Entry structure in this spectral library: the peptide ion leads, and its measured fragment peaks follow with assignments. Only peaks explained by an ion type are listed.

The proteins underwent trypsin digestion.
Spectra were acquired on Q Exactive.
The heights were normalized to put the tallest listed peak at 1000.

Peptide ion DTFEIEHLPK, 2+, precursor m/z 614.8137
189.086,618 (a_2)
199.070,253 (b_2-H2O)
217.081,427 (b_2)
244.164,1000 (y_2)
346.137,457 (b_3-H2O)
357.248,123 (y_3)
380.191,744 (internal-IEH)
493.190,145 (b_4)
623.345,322 (y_5)
736.431,463 (y_6)
865.473,414 (y_7)
872.373,123 (b_7)
1012.542,287 (y_8)
Est. probability: 0.99